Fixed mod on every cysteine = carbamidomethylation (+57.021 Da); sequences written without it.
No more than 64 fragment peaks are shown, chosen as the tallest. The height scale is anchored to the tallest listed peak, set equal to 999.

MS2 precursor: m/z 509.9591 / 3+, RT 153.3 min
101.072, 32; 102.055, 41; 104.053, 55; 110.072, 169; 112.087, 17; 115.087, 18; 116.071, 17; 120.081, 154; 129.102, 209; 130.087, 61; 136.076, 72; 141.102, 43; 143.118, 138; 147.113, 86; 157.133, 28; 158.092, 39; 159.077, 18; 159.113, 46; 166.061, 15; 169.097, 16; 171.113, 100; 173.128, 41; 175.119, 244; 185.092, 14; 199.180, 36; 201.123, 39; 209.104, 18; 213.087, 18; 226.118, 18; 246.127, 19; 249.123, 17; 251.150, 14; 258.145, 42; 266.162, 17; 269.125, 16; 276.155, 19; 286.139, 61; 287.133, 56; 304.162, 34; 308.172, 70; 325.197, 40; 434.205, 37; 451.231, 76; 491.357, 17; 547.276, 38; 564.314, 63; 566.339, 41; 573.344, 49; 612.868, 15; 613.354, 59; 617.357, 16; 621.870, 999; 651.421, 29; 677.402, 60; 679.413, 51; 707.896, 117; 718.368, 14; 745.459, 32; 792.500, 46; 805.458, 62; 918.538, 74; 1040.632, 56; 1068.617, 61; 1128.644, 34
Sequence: IGDPARIQLIFER
Confidence: 99%
Cleavages seen: 11 of 12
Measured neutral mass: 1526.855 Da
Residues the ladder does not order: A5-R6
Peak labels:
101.072	imm Q
102.055	imm E
112.087	imm R-NH3
120.081	imm F
141.102	internal PA-CO
143.118	a2
158.092	y1-NH3
169.097	internal PA
171.113	b2
175.119	y1
185.092	internal DP-CO
213.087	internal DP
226.118	y3 2+
258.145	a3
286.139	b3
287.133	y2-NH3
304.162	y2
325.197	internal PAR
434.205	y3-NH3
451.231	y3
564.314	y4
566.339	internal PARIQ
573.344	y9 2+
612.868	b11 2+
613.354	y10-NH3 2+
621.870	y10 2+
677.402	y5
707.896	y12 2+
805.458	y6
918.538	y7
1128.644	y9-NH3

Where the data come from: Material from Homo sapiens was analysed. The sample: material: peripheral blood mononuclear cells; treatment: inflammatory stimulation; extract: cytoplasmic protein fraction; method: Q Exactive, shotgun LC-MS/MS. The protein sample was treated with trypsin for digestion. The peptide ions were fragmented by HCD.